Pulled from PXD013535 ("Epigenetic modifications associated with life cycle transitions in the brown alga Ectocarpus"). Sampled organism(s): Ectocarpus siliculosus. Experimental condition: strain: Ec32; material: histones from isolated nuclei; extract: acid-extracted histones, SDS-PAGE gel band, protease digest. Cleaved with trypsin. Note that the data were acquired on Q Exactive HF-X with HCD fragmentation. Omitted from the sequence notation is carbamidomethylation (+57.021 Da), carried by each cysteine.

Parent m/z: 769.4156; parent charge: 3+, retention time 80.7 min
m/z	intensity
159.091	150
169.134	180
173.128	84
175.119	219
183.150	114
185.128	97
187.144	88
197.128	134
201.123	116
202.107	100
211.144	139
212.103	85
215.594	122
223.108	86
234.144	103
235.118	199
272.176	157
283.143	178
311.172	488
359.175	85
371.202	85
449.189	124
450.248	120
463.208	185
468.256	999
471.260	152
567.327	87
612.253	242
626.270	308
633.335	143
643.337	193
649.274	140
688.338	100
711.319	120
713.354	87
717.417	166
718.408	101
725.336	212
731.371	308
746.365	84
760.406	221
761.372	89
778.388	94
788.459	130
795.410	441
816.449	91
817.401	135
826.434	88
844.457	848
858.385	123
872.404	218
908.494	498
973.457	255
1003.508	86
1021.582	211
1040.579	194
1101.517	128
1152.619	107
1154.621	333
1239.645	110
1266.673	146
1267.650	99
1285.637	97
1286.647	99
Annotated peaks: y2 +SK (234.144); y3 +H (371.202); y4 +P (468.256); y5 +V (567.327); y7 +NN (795.410); y8 +L (908.494); y9 +L (1021.582); y10 +M (1152.619); y11 +N (1266.673); b2 +IP (211.144); b8 (731.371); b9 +L (844.457); b11 +PV (1040.579); b12 +N (1154.621); y4-H2O (450.248); y7-NH3 (778.388); b13-H2O (1267.650); a2 (183.150); PV-CO internal (169.134); PV internal (197.128); PH internal (235.118); PVN internal (311.172); NML internal (359.175)
Potential peptides:
- IPVGSYGGLPVNMLLNNVPHSK: 99%
Formula: C104H168N28O29S | Intensity explained: 51% | Backbone bonds with an ion: 12 of 21 | Protein: DUF1995 domain-containing protein (Esi_0006_0071, D8LQF1) | Species: Ectocarpus siliculosus